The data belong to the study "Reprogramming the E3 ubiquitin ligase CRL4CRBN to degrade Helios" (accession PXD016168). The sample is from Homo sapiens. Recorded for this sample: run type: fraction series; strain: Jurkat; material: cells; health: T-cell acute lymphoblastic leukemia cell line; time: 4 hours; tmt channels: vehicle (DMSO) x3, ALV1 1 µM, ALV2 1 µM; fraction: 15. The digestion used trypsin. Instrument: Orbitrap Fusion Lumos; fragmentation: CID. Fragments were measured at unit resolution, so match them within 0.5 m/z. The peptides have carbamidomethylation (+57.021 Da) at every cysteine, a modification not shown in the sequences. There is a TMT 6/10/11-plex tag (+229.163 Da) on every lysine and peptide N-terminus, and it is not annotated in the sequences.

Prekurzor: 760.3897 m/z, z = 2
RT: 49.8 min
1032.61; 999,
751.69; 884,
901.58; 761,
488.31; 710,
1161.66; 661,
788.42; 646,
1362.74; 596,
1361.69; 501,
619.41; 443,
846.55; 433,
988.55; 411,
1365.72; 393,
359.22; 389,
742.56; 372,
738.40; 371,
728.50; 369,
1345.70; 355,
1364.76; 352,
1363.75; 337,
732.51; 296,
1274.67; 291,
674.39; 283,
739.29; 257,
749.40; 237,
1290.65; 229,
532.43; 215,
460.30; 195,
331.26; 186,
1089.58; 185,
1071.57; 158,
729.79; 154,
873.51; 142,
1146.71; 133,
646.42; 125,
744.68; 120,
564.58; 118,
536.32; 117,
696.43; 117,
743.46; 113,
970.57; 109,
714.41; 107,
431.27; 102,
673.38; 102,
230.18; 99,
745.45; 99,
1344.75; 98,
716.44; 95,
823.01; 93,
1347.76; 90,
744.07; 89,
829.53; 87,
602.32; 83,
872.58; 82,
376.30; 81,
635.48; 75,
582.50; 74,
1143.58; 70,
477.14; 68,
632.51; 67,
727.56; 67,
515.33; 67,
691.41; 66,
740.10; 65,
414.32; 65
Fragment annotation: {"y(4)": 431.27, "y(5)": 532.43, "y(6)": 619.41, "y(7)": 732.51, "y(8)": 846.55, "y(9)": 1032.61, "y(10)": 1161.66, "b(1)": 359.22, "b(2)": 488.31, "b(3)": 674.39, "b(4)": 788.42, "b(5)": 901.58, "b(6)": 988.55, "b(7)": 1089.58, "b(8)": 1146.71, "b(9)": 1274.67, "b(10)": 1345.70, "y(4)-NH3": 414.32, "y(5)-NH3": 515.33, "y(6)-NH3": 602.32, "y(7)-H2O": 714.41, "y(8)-NH3": 829.53, "y(10)-H2O": 1143.58, "b(6)-H2O": 970.57, "b(7)-H2O": 1071.57, "a(1)": 331.26, "a(2)": 460.30, "a(3)": 646.42, "a(5)": 873.51, "p-H2O^2": 751.69}
Candidate peptides:
  EEWNLSTGQAR (99%)
Elemental formula: C62[13C]4H103N18[15N]O22
Calculated monoisotopic mass: 1518.7630 Da
Precursor mass error: +1.2 ppm
Matched intensity: 61%
Taxon: Homo sapiens